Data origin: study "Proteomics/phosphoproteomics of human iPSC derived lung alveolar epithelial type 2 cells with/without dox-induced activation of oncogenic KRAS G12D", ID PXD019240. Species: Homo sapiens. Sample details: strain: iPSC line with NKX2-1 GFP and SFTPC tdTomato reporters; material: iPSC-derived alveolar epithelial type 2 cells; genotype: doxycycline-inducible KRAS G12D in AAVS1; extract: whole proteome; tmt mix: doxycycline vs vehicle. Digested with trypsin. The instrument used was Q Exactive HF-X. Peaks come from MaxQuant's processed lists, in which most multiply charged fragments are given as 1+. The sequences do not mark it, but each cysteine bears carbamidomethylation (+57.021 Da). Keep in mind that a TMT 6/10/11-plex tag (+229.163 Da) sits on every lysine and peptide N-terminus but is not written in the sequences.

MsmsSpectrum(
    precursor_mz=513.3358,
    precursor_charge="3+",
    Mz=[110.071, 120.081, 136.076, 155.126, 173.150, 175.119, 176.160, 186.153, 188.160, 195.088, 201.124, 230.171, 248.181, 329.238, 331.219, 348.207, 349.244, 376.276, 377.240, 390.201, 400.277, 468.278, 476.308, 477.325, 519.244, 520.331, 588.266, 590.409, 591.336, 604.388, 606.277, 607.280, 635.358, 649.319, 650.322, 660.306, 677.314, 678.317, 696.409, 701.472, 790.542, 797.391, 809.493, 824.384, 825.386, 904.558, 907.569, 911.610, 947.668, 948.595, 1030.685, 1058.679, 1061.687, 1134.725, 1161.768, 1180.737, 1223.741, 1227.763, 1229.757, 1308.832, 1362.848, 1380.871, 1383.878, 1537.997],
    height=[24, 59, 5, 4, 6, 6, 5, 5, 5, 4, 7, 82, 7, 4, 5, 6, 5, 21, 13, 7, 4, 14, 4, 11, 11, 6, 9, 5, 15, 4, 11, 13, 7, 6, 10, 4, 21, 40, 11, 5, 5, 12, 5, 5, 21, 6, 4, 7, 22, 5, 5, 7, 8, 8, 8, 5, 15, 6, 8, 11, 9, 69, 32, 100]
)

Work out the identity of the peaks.
y1 +K = 376.28, y2 +T = 477.33, y3 +I = 590.41, y4 +K = 947.67, y6 +VD = 1161.77, b1 +F = 377.24, b2 +V = 476.31, b3 +D = 591.34, b4 +K = 948.60, b5 +I = 1061.69, a1 = 349.24, precursor = 1538.00, imm(F) = 120.08, intact tag = 230.17

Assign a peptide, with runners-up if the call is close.
* FVDKITK - almost certain